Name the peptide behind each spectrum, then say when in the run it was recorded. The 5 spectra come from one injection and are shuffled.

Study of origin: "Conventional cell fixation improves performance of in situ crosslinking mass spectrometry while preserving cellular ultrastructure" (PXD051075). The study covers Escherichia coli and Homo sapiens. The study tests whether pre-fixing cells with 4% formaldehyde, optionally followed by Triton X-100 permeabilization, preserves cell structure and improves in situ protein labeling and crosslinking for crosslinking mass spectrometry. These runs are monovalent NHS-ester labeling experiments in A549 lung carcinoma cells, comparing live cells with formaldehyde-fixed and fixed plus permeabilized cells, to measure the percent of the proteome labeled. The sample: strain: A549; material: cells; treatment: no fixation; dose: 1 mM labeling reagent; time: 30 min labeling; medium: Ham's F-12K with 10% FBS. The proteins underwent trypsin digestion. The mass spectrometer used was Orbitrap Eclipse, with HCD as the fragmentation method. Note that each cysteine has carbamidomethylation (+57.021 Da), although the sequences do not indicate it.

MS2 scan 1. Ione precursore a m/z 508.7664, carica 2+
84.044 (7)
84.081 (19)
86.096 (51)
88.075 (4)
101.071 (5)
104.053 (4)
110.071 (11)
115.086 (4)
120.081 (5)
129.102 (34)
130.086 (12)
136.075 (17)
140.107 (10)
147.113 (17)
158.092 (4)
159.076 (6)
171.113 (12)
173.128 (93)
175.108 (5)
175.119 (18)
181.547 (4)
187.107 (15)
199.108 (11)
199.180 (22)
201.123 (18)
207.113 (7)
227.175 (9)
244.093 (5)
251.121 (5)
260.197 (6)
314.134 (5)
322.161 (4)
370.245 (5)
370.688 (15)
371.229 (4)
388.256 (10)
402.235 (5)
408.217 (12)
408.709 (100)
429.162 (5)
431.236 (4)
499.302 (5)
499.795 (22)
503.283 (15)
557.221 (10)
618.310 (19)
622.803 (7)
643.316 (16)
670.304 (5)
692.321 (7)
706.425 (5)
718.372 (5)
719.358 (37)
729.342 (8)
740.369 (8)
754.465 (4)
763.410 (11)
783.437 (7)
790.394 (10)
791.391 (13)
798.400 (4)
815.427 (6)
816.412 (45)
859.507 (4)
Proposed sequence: SIPTDN[Deamidated]QIK
Assignment confidence: 99%
Assignments:
- 84.044: Q-NH3 immonium
- 84.081: K-NH3 immonium
- 86.096: L/I immonium
- 101.071: Q immonium
- 129.102: y1-H2O
- 130.086: y1-NH3
- 147.113: y1
- 171.113: int. PT-CO
- 173.128: a2
- 199.108: int. PT
- 201.123: b2
- 244.093: int. N[Deamidated]Q
- 260.197: y2
- 314.134: int. PTD
- 370.245: y3-H2O
- 371.229: y3-NH3
- 388.256: y3
- 408.709: y7(2+)
- 429.162: int. PTDN[Deamidated]
- 503.283: y4
- 557.221: int. PTDN[Deamidated]Q
- 618.310: y5
- 670.304: int. PTDN[Deamidated]QI
- 719.358: y6
- 798.400: y7-H2O
- 816.412: y7
Elution time: 34.1 minutes

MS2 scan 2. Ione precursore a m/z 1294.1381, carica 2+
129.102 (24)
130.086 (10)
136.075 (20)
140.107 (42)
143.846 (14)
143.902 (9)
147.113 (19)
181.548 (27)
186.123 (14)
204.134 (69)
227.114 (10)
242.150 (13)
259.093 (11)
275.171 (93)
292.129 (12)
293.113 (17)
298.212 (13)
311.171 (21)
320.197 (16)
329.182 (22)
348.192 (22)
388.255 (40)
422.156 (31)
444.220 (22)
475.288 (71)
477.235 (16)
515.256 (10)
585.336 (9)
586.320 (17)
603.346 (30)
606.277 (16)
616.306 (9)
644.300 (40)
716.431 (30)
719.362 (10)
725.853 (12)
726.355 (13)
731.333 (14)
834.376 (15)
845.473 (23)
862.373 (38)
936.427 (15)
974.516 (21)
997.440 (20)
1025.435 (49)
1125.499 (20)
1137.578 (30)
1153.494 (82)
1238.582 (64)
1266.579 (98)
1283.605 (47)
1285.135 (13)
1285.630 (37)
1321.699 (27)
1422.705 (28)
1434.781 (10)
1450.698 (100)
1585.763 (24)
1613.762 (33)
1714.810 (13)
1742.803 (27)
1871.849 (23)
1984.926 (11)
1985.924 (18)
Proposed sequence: SRAEAESMYQIK[Propionyl]YEELQSLAGK
Assignment confidence: 90%
Assignments:
- 129.102: y1-H2O
- 130.086: y1-NH3
- 136.075: Y immonium
- 147.113: y1
- 186.123: y2-H2O
- 204.134: y2
- 227.114: b2-NH3
- 242.150: int. QI
- 259.093: int. EE
- 275.171: y3
- 292.129: int. YQ
- 293.113: int. YE
- 298.212: int. IK[Propionyl]
- 311.171: int. LQS-H2O
- 320.197: int. K[Propionyl]Y-CO
- 329.182: int. LQS
- 348.192: int. K[Propionyl]Y
- 388.255: y4
- 422.156: int. YEE
- 444.220: b4
- 475.288: y5
- 477.235: int. K[Propionyl]YE
- 515.256: b5
- 585.336: y6-H2O
- 586.320: y6-NH3
- 603.346: y6
- 606.277: int. K[Propionyl]YEE
- 616.306: a6
- 644.300: b6
- 716.431: y7
- 725.853: b12(2+)
- 726.355: b12(2+) 13C
- 731.333: b7
- 834.376: a8
- 845.473: y8
- 862.373: b8
- 936.427: b15(2+)
- 974.516: y9
- 997.440: a9
- 1025.435: b9
- 1125.499: a10
- 1137.578: y10
- 1153.494: b10
- 1238.582: a11
- 1266.579: b11
- 1285.135: parent-H2O(2+)
- 1285.630: parent-NH3(2+)
- 1321.699: y11
- 1422.705: a12
- 1434.781: y12
- 1450.698: b12
- 1585.763: a13
- 1613.762: b13
- 1714.810: a14
- 1742.803: b14
- 1871.849: b15
- 1984.926: b16
- 1985.924: b16 13C
Elution time: 159.5 minutes

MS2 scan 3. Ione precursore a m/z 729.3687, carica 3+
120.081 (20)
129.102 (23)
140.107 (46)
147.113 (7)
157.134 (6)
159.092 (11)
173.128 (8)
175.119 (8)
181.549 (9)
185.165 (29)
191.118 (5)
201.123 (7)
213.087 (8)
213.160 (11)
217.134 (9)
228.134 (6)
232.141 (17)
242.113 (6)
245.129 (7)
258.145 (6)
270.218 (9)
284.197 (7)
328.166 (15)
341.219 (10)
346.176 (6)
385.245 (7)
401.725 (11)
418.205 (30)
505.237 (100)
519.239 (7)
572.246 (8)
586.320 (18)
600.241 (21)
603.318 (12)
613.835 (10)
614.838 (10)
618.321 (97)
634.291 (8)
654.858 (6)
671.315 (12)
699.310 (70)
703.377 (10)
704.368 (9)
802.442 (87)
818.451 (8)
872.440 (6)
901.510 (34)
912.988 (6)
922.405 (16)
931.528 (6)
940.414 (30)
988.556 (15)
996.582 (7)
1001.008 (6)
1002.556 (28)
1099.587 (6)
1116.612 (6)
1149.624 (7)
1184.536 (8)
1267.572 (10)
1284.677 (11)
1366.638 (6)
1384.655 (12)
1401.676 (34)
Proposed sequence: FADEHVPGSPFTVK[Propionyl]ISGEGR
Assignment confidence: 90%
Assignments:
- 120.081: F immonium
- 173.128: int. TV-CO
- 175.119: y1
- 191.118: a2
- 201.123: int. TV
- 217.134: int. PF-CO
- 232.141: y2
- 242.113: int. PGS
- 245.129: int. PF
- 258.145: int. ISG
- 284.197: int. VK[Propionyl]
- 328.166: int. PFT-H2O
- 346.176: int. PFT
- 385.245: int. TVK[Propionyl]
- 401.725: y7(2+)
- 418.205: y4
- 505.237: y5
- 519.239: b10(2+)
- 572.246: a5
- 600.241: b5
- 614.838: y11-H2O(2+)
- 618.321: y6
- 634.291: b12-H2O(2+)
- 671.315: a6
- 699.310: b6
- 802.442: y7
- 901.510: y8
- 922.405: b9-H2O
- 940.414: b9
- 1002.556: y9
- 1149.624: y10
- 1184.536: b11
- 1267.572: b12-H2O
- 1366.638: b13-H2O
- 1384.655: b13
Elution time: 116.1 minutes

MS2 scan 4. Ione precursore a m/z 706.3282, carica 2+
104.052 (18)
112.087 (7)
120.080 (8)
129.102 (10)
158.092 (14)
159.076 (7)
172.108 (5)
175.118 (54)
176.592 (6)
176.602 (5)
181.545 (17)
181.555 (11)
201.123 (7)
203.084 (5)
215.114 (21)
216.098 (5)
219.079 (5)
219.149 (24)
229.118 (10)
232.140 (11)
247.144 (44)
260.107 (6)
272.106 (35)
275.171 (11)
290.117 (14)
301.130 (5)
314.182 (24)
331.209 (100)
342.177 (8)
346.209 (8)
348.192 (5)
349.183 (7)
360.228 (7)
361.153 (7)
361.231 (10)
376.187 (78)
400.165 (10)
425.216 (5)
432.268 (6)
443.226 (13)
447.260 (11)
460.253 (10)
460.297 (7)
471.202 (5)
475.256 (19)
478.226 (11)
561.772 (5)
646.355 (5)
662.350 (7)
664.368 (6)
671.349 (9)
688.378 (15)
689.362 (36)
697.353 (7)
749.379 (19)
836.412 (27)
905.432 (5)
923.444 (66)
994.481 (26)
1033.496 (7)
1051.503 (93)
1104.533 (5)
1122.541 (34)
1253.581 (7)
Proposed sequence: ASMAGASSSK[Propionyl]ESSR
Assignment confidence: 90%
Assignments:
- 104.052: M immonium
- 112.087: R-NH3 immonium
- 158.092: y1-NH3
- 159.076: b2
- 175.118: y1
- 203.084: int. MA
- 216.098: int. GAS
- 219.079: int. SM
- 260.107: int. MAG
- 272.106: b3-H2O
- 290.117: b3
- 349.183: y3
- 361.153: b4
- 400.165: b5-H2O
- 471.202: b6-H2O
- 478.226: y4
- 561.772: y11(2+)
- 662.350: y5
- 749.379: y6
- 836.412: y7
- 905.432: y8-H2O
- 923.444: y8
- 994.481: y9
- 1033.496: y10-H2O
- 1051.503: y10
- 1104.533: y11-H2O
- 1122.541: y11
- 1253.581: y12
Elution time: 27.1 minutes

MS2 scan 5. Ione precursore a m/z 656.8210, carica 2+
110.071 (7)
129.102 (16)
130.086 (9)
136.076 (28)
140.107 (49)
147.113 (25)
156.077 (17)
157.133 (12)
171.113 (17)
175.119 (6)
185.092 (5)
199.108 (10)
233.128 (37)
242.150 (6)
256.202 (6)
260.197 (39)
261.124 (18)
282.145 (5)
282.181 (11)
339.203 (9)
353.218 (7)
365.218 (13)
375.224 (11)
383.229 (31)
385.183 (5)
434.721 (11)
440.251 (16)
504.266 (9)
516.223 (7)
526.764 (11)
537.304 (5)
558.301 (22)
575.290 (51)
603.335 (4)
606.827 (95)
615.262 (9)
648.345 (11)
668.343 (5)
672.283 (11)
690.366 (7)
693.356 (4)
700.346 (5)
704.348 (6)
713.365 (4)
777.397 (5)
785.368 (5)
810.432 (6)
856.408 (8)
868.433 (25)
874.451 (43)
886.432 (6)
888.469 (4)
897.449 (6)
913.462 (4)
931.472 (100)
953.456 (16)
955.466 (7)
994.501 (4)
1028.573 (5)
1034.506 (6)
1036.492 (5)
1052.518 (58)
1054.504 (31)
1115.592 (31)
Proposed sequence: YPPSPAK[Propionyl]MTQH
Assignment confidence: 90%
Assignments:
- 110.071: H immonium
- 136.076: Y immonium
- 156.077: y1
- 233.128: a2
- 261.124: b2
- 282.145: int. PPS
- 353.218: int. PAK[Propionyl]
- 385.183: y3
- 434.721: y7(2+)
- 440.251: int. SPAK[Propionyl]
- 516.223: y4
- 526.764: y9(2+)
- 537.304: int. PSPAK[Propionyl]
- 575.290: y10(2+)
- 668.343: int. PSPAK[Propionyl]M
- 700.346: y5
- 713.365: int. PAK[Propionyl]MTQ
- 868.433: y7
- 955.466: y8
- 1034.506: y9-H2O
- 1052.518: y9
Elution time: 61.5 minutes